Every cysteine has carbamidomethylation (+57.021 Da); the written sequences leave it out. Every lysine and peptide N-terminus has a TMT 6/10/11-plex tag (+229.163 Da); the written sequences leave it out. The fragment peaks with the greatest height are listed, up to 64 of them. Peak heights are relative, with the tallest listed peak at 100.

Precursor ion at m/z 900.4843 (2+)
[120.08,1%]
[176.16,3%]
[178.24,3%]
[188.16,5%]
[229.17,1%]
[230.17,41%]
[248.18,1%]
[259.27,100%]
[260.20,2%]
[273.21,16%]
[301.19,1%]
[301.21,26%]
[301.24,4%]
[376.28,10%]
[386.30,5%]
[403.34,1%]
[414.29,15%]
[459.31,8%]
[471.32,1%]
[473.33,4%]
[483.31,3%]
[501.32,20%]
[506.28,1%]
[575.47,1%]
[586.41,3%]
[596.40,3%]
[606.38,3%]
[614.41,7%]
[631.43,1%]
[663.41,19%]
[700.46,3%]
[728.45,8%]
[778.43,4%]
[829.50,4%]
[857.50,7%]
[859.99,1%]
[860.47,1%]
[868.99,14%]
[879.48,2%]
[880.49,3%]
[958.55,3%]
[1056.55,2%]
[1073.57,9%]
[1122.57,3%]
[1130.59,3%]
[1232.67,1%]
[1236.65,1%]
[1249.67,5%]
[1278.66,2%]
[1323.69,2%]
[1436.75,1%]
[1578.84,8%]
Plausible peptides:
- ALSLNETDGFM[Oxidation]K 99%
Chemical formula: C73[13C]8H132N16[15N]2O25S
Calculated mass: 1798.9541 Da
Error: -0.0 ppm
Intensity explained: 58%
Backbone bonds with an ion: 10 of 11
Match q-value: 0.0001
Protein match: Dihydrolipoyl dehydrogenase (pdhD, P21880)
Position in protein: 389-400
Measured neutral mass: 1798.954 Da
Order not fixed by the main ion series: F10-M11
Matched peaks: 120.08 imm. F, 230.17 cleaved tag, 273.21 a1, 301.21 b1, 376.28 y1, 386.30 a2, 414.29 b2, 459.31 y2-CH4SO, 473.33 a3, 483.31 b3-H2O, 501.32 b3, 586.41 a4, 596.40 b4-H2O, 606.38 y3-CH4SO, 614.41 b4, 663.41 y4-CH4SO, 700.46 a5, 728.45 b5, 778.43 y5-CH4SO, 829.50 a6, 857.50 b6, 879.48 y6-CH4SO, 958.55 b7, 1056.55 b8-NH3, 1073.57 b8, 1122.57 y8-CH4SO, 1130.59 b9

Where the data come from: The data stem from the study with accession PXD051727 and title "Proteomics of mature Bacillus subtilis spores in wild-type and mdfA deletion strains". Species of origin: Bacillus subtilis PY79. Sample details: strain: PY79; material: mature spores; extract: high pH reversed-phase peptide fraction; fraction: 4. Proteolysis: trypsin. Acquisition was done on Orbitrap Fusion.